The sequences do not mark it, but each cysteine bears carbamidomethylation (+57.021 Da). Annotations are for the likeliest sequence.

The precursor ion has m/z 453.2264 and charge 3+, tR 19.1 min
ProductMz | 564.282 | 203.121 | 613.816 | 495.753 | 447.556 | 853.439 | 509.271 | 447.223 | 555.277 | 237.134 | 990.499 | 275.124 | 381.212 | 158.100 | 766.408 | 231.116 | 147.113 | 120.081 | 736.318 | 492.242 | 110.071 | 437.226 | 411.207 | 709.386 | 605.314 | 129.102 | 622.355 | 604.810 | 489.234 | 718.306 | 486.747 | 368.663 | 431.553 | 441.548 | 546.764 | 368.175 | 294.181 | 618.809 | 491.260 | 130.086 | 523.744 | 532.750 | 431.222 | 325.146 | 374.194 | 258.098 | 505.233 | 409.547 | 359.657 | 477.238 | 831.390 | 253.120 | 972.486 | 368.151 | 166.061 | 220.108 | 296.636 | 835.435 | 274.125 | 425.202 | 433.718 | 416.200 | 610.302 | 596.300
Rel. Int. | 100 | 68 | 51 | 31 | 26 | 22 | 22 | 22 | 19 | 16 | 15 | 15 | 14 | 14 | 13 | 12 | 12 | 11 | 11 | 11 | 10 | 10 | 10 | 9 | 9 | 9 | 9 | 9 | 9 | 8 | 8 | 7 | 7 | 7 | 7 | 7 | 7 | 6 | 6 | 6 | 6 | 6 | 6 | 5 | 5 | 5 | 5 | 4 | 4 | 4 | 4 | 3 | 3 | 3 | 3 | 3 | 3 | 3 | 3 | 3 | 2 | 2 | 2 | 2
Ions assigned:
* 147.11 = y(1) +K
* 294.18 = y(2) +F
* 381.21 = y(3) +S
* 509.27 = y(4) +Q
* 622.36 = y(5) +I
* 709.39 = y(6) +S
* 766.41 = y(7) +G
* 853.44 = y(8) +S
* 990.50 = y(9) +H
* 495.75 = y(9)(2+)
* 564.28 = y(10)(2+) +H
* 613.82 = y(11)(2+) +V
* 409.55 = y(11)(3+)
* 231.12 = b(2) +MV
* 368.18 = b(3) +H
* 505.23 = b(4) +H
* 253.12 = b(4)(2+)
* 296.64 = b(5)(2+) +S
* 325.15 = b(6)(2+) +G
* 736.32 = b(7) +S
* 368.66 = b(7)(2+)
* 425.20 = b(8)(2+) +I
* 489.23 = b(9)(2+) +Q
* 532.75 = b(10)(2+) +S
* 129.10 = y(1)-H2O
* 130.09 = y(1)-NH3
* 491.26 = y(4)-H2O
* 492.24 = y(4)-NH3
* 835.44 = y(8)-H2O
* 972.49 = y(9)-H2O
* 486.75 = y(9)-H2O(2+)
* 555.28 = y(10)-H2O(2+)
* 604.81 = y(11)-H2O(2+)
* 718.31 = b(7)-H2O
* 359.66 = b(7)-H2O(2+)
* 831.39 = b(8)-H2O
* 416.20 = b(8)-H2O(2+)
* 523.74 = b(10)-H2O(2+)
* 203.12 = a(2)
* 477.24 = a(4)
* 447.22 = prec-H2O(3+)
* 447.56 = prec-NH3(3+)
* 237.13 = VH internal
* 275.12 = HH internal
* 374.19 = VHH internal
* 110.07 = imm. H
* 120.08 = imm. F
* 605.31 = y(11)-H2O(2+) iso1
Best candidate: MVHHSGSIQSFK
Conf.: 99%
Modifications: none
Molecular formula: C59H92N18O17S
Monoisotopic mass: 1356.6609 Da
Precursor error: -2.6 ppm
Intensity explained: 88%
Precursor neutral mass: 1356.657 Da
Order taken from the database: none

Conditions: Experimental condition: run type: standard. Method used for fragmentation: HCD. Sample: chemically synthesised peptides.